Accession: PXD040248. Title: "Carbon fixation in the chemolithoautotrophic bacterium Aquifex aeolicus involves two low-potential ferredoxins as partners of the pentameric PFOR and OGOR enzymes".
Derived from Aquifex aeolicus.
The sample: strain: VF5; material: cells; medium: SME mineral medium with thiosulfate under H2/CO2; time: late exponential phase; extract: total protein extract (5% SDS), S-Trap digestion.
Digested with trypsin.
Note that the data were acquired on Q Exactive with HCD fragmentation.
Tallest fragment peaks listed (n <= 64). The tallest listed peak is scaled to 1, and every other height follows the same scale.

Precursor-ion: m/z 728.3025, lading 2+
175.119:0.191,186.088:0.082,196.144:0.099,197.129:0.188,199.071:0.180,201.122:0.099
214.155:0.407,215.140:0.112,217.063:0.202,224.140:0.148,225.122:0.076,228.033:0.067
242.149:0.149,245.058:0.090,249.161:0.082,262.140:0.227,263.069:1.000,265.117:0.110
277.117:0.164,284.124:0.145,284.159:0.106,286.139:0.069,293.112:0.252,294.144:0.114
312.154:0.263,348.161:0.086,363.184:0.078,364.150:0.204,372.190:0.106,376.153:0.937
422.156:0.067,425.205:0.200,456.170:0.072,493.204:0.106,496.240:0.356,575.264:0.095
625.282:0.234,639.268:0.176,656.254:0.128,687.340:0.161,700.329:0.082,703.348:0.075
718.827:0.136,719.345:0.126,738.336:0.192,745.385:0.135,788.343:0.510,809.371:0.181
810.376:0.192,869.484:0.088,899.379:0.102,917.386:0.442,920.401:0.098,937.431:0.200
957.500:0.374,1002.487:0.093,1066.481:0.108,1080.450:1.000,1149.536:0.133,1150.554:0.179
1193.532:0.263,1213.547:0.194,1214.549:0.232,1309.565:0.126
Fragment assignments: b2-CH4SO = 199.071, b2-H2O = 245.058, y2 = 262.140, b2 = 263.069, internal-YE-CO = 265.117, internal-YE = 293.112, b3-CH4SO = 312.154, a3 = 348.161, internal-YEA = 364.150, b3 = 376.153, internal-EYE = 422.156, y3 = 425.205, y4 = 496.240, y5 = 625.282, y6 = 788.343, y7-H2O = 899.379, y7 = 917.386, y8 = 1080.450, y9 = 1193.532
Peptide call: M(ox)DLYEYEAYDK
Confidence: very strong
Modified residues: oxidation on M1 | Molecular formula: C65H90N12O24S | Protein's organism: Aquifex aeolicus | Measured neutral mass: 1454.590 Da
Likely also present: QLFEQAVEM(ox)SEK, 2+, precursor 727.85. Ions: b2 = 242.149, y3 = 363.184, y5 = 639.268, y6 = 738.336, y7 = 809.371, y8 = 937.431, y10 = 1213.547